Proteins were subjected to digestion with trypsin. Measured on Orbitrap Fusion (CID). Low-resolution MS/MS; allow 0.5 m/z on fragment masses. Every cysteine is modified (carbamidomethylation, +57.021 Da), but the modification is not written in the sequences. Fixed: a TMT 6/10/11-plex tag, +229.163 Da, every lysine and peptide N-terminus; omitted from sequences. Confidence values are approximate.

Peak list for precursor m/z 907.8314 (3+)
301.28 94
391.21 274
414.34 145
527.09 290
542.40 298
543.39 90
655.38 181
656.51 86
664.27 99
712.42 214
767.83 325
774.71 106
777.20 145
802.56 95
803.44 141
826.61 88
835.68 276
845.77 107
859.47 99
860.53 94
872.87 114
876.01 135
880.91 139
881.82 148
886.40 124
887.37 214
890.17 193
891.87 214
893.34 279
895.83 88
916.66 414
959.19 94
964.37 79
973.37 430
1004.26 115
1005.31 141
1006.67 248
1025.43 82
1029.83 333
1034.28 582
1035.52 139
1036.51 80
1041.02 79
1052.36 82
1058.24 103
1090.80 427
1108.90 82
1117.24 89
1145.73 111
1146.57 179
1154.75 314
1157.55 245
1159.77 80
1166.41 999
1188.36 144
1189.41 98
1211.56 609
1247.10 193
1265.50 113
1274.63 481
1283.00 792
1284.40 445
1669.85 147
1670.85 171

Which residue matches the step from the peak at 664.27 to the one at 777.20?
Between the peaks lies a gap of 112.93, matching leucine or isoleucine (L/I), for which the residue mass is 113.08.

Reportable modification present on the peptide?
No, none to report.

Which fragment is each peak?
y3 391.21, y6 664.27, y7 777.20, y9 1004.26, y16 1669.85, y16^2 835.68, y19^2 1005.31, y20^2 1034.28, y21^2 1090.80, y22^2 1154.75, y23^2 1211.56, b1 301.28, b2 414.34, b3 542.40, b4 655.38, b5 712.42, b8^2 527.09, b13^2 767.83, b14^2 803.44, b15^2 859.47, b16^2 916.66, b17^2 973.37, b18^2 1029.83, b19^2 1058.24, b20^2 1108.90, b21^2 1166.41, b23^2 1274.63, y16-H2O^2 826.61, y22-H2O^2 1145.73, b3 isotope 543.39, b4 isotope 656.51, y16 isotope 1670.85

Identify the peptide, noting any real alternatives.
ALQLGPSRPPTGEALNLLGTDSER
ID confidence: high, 99%